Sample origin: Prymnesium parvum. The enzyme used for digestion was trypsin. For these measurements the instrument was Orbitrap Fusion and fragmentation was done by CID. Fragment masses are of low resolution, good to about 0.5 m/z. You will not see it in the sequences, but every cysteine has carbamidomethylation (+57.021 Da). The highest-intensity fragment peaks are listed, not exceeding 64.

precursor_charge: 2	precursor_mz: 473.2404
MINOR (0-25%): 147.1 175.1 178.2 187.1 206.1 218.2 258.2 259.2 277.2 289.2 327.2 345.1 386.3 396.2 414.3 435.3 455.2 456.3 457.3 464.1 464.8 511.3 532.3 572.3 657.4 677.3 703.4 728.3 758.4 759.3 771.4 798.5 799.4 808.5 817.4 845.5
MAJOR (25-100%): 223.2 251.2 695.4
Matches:
#1 HIYGADAAK [0.99]
Mods: none
Precursor mass error: -5.6 ppm
Explained intensity: 83%
Bonds covered: 6 of 8
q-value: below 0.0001
Protein: Dihydrolipoamide acetyltransferase component of pyruvate dehydrogenase complex (AB1Y20_011740, A0AB34II98)
Protein positions: 613-621
What each peak is:
y1 147.1
y2 218.2
a2 223.2
b2 251.2
y3 289.2
b3-H2O 396.2
b3 414.3
prec-H2O++ 464.1
y6 532.3
b6 657.4
y7 695.4
b7 728.3
a8 771.4
b8 799.4
y8 808.5